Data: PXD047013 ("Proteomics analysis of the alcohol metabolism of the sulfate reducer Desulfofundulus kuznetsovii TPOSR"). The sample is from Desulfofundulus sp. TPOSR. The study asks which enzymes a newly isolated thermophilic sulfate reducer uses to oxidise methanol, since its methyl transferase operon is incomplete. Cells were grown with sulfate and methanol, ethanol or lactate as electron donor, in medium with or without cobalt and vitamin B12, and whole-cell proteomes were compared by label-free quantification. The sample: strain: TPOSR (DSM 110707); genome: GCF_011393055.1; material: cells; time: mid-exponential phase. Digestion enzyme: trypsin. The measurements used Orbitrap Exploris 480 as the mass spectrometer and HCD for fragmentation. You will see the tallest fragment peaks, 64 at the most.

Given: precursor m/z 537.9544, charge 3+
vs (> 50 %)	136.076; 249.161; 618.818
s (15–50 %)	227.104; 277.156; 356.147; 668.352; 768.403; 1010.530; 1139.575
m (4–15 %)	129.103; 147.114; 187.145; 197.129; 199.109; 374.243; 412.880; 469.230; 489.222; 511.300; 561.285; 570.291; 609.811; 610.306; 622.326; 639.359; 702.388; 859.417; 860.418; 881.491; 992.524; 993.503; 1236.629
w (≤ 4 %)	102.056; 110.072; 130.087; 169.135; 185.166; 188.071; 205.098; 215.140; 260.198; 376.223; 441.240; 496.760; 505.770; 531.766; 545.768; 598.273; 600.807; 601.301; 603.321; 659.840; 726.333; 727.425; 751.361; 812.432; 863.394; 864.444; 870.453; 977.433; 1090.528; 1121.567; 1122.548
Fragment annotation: 147.114 is y1 +K, 260.198 is y2 +L, 374.243 is y3 +N, 511.300 is y4 +H, 639.359 is y5 +Q, 768.403 is y6 +E, 881.491 is y7 +L, 1010.530 is y8 +E, 505.770 is y8^2+, 1139.575 is y9 +E, 570.291 is y9^2+, 1236.629 is y10 +P, 618.818 is y10^2+, 412.880 is y10^3+, 668.352 is y11^2+ +V, 277.156 is b2 +YI, 376.223 is b3 +V, 129.103 is y1-18, 130.087 is y1-17, 992.524 is y8-18, 993.503 is y8-17, 496.760 is y8-18^2+, 1121.567 is y9-18, 1122.548 is y9-17, 561.285 is y9-18^2+, 609.811 is y10-18^2+, 610.306 is y10-17^2+, 659.840 is y11-17^2+, 249.161 is a2, 169.135 is internal VP-28, 197.129 is internal VP, 199.109 is internal PE-28, 227.104 is internal PE, 356.147 is internal PEE, 469.230 is internal PEEL, 598.273 is internal PEELE, 726.333 is internal PEELEQ, 102.056 is immonium E, 110.072 is immonium H, 136.076 is immonium Y
Best hit: YIVPEELEQHNLK (secure, 99%)
Mods: none; Molecular formula: C73H114N18O23; Calculated mass: 1610.8304 Da; Matched intensity: 86%; Cleavages seen: 11 of 12; Source protein: 2-oxoglutarate ferredoxin oxidoreductase subunit alpha (SAMN02745219_02230, A0A1M6I7F4); Residues: 211-223; Order not fixed by the main ion series: Y1-I2